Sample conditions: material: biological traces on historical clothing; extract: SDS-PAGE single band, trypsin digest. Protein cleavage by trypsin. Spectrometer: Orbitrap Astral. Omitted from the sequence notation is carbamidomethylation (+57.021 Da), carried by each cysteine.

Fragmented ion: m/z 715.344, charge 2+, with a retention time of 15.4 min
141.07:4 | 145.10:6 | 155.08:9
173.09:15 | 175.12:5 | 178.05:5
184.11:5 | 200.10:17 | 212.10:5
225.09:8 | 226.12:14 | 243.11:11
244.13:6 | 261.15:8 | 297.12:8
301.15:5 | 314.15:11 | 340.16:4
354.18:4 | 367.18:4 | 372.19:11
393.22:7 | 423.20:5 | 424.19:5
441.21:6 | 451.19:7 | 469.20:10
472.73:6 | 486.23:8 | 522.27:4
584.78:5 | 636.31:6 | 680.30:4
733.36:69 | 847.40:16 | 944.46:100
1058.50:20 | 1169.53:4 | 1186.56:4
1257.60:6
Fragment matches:
| m/z | ion |
|---|---|
| 175.12 | y1 |
| 393.22 | y3 |
| 522.27 | y4 |
| 636.31 | y6 |
| 733.36 | y7 |
| 367.18 | y7 2+ |
| 847.40 | y8 |
| 944.46 | y9 |
| 472.73 | y9 2+ |
| 1058.50 | y10 |
| 1186.56 | y11 |
| 1257.60 | y12 |
| 173.09 | b2 |
| 244.13 | b3 |
| 372.19 | b4 |
| 486.23 | b5 |
| 1169.53 | y11-NH3 |
| 584.78 | y11-H2O 2+ |
| 155.08 | b2-H2O |
| 226.12 | b3-H2O |
| 354.18 | b4-H2O |
| 469.20 | b5-NH3 |
| 680.30 | b7-NH3 |
| 145.10 | a2 |
| 184.11 | internal NP-CO |
| 200.10 | internal AQ |
| 212.10 | internal NP |
| 243.11 | internal QN |
| 301.15 | internal TAQ |
| 314.15 | internal AQN |
| 340.16 | internal QNP |
| 423.20 | internal NPNP |
Best match: ATAQNPNPGGEAFR
Assignment confidence: almost certain, 99%
Monoisotopic mass: 1428.6746 Da
Matched intensity: 89%
Cleavages seen: 10 of 13
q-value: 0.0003
Neutral mass: 1428.673 Da